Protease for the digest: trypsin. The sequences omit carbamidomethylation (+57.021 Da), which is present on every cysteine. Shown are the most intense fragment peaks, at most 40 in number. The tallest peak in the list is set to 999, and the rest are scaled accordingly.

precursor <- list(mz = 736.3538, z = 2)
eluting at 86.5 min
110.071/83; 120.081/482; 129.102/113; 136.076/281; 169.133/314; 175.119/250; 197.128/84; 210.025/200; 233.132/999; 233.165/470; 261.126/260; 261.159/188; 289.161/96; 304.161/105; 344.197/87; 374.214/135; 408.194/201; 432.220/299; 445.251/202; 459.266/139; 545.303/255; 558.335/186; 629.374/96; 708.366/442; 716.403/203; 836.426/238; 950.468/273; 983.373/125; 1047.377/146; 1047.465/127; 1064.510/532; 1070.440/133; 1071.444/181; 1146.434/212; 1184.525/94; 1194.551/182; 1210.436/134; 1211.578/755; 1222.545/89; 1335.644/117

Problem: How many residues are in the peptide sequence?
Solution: A total of 11 residues.

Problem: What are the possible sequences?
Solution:
1) M(+15.99)IFNNQYIQER [99%]

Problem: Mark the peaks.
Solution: 120.081 = imm(F); 136.076 = imm(Y); 175.119 = y1; 197.128 = b2-64; 233.132 = a2; 233.165 = int. IF-28; 261.126 = b2; 261.159 = int. IF; 304.161 = y2; 344.197 = b3-64; 408.194 = b3; 432.220 = y3; 545.303 = y4; 708.366 = y5; 836.426 = y6; 950.468 = y7; 1064.510 = y8; 1194.551 = y9-17; 1211.578 = y9
Further peaks fit a co-eluting peptide: EYYRAEEELGTM(+15.99)SAIAGAAR (3+), giving 374.214 = y4; 445.251 = y5; 558.335 = y6; 629.374 = y7; 716.403 = y8; 1070.440 = b8